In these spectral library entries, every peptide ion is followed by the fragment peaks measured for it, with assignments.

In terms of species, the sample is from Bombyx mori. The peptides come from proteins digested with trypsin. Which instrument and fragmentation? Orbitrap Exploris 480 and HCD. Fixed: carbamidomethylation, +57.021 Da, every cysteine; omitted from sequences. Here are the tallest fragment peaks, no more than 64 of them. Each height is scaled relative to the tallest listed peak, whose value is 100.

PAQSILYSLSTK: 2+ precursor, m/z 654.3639
mass=136.0760, height=45 "Imm-Y"
mass=141.1024, height=100 "a2"
mass=147.1132, height=36 "y1"
mass=152.0459, height=8
mass=155.1184, height=9
mass=159.0910, height=10
mass=169.0974, height=77 "b2"
mass=173.1291, height=11 "internal SI-CO"
mass=175.1193, height=25
mass=185.1650, height=11
mass=186.1243, height=19
mass=187.1444, height=81
mass=199.1811, height=9
mass=200.1039, height=9 "internal AQ"
mass=200.1397, height=40
mass=201.1237, height=16 "internal SI"
mass=215.1390, height=26
mass=216.0985, height=12 "internal QS"
mass=228.1348, height=24
mass=243.1334, height=10
mass=248.1609, height=23 "y2"
mass=249.1596, height=13
mass=259.0923, height=23
mass=261.1219, height=8
mass=262.1507, height=12
mass=269.1591, height=11 "a3"
mass=287.1361, height=10 "internal AQS"
mass=294.1791, height=9
mass=297.1562, height=69 "b3"
mass=311.1718, height=11
mass=314.2089, height=10 "internal SIL"
mass=335.1931, height=43 "y3"
mass=341.2195, height=14
mass=346.1773, height=13 "internal LYS-H2O"
mass=364.1867, height=10 "internal LYS"
mass=366.1772, height=25 "b4-H2O"
mass=372.1765, height=9
mass=375.1666, height=19
mass=384.1874, height=38 "b4"
mass=425.2415, height=9
mass=448.2773, height=21 "y4"
mass=462.2740, height=12
mass=479.2621, height=12 "b5-H2O"
mass=494.2424, height=9
mass=497.2712, height=13 "b5"
mass=535.3101, height=50 "y5"
mass=561.3185, height=11 "y10-H2O^2"
mass=591.2653, height=18
mass=636.3356, height=9
mass=698.3738, height=64 "y6"
mass=738.3314, height=13
mass=811.4583, height=96 "y7"
mass=839.3797, height=23
mass=924.5456, height=32 "y8"
mass=968.4290, height=44
mass=1011.5739, height=63 "y9"
mass=1081.5112, height=23
mass=1119.5288, height=9
mass=1121.5924, height=12
mass=1122.6038, height=27 "y10-NH3"
mass=1139.6338, height=25 "y10"
mass=1190.5780, height=14
mass=1210.6707, height=36 "y11"
mass=1261.6034, height=16
Certainty: 99%